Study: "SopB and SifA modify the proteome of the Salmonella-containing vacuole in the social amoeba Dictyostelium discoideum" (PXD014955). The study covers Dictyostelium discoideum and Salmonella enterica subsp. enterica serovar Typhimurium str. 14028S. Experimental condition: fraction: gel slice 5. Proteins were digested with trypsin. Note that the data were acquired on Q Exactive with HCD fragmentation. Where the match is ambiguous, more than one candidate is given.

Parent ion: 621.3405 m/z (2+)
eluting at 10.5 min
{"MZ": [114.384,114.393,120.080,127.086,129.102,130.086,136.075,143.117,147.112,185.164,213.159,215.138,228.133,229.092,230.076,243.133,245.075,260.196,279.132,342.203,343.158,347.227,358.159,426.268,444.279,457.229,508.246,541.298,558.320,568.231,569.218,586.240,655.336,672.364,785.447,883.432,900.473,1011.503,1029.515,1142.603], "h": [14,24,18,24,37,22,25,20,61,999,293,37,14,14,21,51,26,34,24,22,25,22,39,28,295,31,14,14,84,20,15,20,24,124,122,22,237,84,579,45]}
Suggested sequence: VIEDLNNPSLK - 99%
Monoisotopic mass: 1240.6663 Da
Backbone bonds with an ion: 10 of 10
From protein: ATP synthase F(1) complex catalytic subunit beta, mitochondrial (atp5f1b, Q55CS9)
Protein positions: 120-130
Taxon: Dictyostelium discoideum
Stretches of unproven order: none
Fragment annotation: y1-H2O+ 129.102; y1-NH3+ 130.086; y1+ 147.112; a2+ 185.164; b2+ 213.159; internal IE-CO 215.138; internal LN 228.133; internal NN 229.092; internal IE 243.133; internal ED 245.075; y2+ 260.196; b3+ 342.203; internal DLN 343.158; y3+ 347.227; internal IED 358.159; y4-H2O+ 426.268; y4+ 444.279; b4+ 457.229; y5-NH3+ 541.298; y5+ 558.320; y6-NH3+ 655.336; y6+ 672.364; y7+ 785.447; y8+ 900.473; y9-H2O+ 1011.503; y9+ 1029.515; y10+ 1142.603